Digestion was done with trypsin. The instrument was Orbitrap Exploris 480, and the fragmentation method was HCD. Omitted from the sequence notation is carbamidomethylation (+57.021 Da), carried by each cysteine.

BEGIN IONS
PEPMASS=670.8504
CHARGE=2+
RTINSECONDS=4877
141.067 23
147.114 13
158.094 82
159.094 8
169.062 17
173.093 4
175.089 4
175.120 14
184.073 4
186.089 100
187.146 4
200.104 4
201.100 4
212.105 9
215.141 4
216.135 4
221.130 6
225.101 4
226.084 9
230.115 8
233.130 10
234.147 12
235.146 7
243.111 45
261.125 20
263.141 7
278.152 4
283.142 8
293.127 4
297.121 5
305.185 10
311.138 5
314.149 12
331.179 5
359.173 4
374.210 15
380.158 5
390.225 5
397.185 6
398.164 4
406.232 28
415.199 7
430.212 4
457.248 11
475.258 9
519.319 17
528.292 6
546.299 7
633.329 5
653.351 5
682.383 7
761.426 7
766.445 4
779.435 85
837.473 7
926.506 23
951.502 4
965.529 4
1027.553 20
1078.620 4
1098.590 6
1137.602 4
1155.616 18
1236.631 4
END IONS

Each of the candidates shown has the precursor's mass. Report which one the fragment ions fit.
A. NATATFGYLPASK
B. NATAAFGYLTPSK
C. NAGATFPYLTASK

Answer: C (NAGATFPYLTASK). Matched b and y ion counts: 5 for A, 4 for B and 16 for C.

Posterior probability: 0.99
Peak identities: [(147.114, "y1"), (234.147, "y2"), (305.185, "y3"), (406.232, "y4"), (519.319, "y5"), (682.383, "y6"), (779.435, "y7"), (390.225, "y7^2+"), (926.506, "y8"), (1027.553, "y9"), (1098.590, "y10"), (1155.616, "y11"), (186.089, "b2"), (243.111, "b3"), (314.149, "b4"), (415.199, "b5"), (216.135, "y2-18"), (761.426, "y7-18"), (1137.602, "y11-18"), (169.062, "b2-17"), (225.101, "b3-18"), (226.084, "b3-17"), (297.121, "b4-17"), (397.185, "b5-18"), (158.094, "a2"), (173.093, "internal-AT"), (187.146, "internal-LT-28"), (200.104, "internal-AGA"), (212.105, "internal-GAT-18"), (215.141, "internal-LT"), (230.115, "internal-GAT"), (233.130, "internal-PY-28"), (261.125, "internal-PY"), (374.210, "internal-PYL"), (475.258, "internal-PYLT"), (546.299, "internal-PYLTA"), (633.329, "internal-PYLTAS")]